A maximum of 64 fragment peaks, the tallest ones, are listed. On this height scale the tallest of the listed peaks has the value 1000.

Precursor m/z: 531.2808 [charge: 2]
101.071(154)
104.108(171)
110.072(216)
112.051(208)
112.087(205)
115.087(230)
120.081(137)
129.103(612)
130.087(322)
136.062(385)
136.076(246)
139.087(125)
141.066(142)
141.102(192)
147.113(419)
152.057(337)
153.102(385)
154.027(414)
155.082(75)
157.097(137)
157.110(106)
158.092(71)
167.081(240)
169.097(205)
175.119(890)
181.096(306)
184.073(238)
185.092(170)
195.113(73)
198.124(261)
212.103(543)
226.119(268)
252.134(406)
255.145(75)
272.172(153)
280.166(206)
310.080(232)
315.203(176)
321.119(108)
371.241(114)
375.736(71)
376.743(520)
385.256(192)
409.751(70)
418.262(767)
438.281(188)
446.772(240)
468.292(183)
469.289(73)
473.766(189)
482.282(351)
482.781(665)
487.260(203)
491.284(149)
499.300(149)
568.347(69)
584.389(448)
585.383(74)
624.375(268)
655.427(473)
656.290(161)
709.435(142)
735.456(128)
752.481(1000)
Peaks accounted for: 147.113 is y(1) | 315.203 is y(3) | 584.389 is y(5) | 655.427 is y(6) | 752.481 is y(7) | 376.743 is y(7) 2+ | 310.080 is b(3) | 129.103 is y(1)-H2O | 130.087 is y(1)-NH3 | 735.456 is y(7)-NH3 | 418.262 is y(8)-H3PO4 2+ | 446.772 is y(9)-H3PO4 2+ | 212.103 is b(3)-H3PO4 | 101.071 is a(2) | 438.281 is internal PALR | 112.087 is R-NH3 immonium
Likeliest peptide: AGT[Phospho]PALRPAK, 0.99
Modifications: phosphorylation on T3 | Elemental formula: C43H77N14O15P | Mass error: +3.8 ppm | Bond coverage: 5 of 9 | From protein: PHD-type domain-containing protein (NCU00423, Q7RXT5) | Neutral mass: 1060.547 Da | Stretches of unproven order: A1-T3, L6-R7, P8-A9

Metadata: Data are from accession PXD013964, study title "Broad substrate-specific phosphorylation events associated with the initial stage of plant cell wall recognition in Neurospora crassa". The sample originates from Neurospora crassa. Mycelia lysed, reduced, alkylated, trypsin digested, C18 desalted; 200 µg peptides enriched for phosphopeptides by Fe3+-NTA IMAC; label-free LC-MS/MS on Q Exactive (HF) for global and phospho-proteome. Sample conditions: strain: FGSC 2489; genotype: wild type; medium: Vogel's salts, pre-grown on 2% sucrose; treatment: cellobiose; dose: 0.5%; time: 2 minute; extract: IMAC phosphopeptide enrichment. Digestion enzyme: trypsin.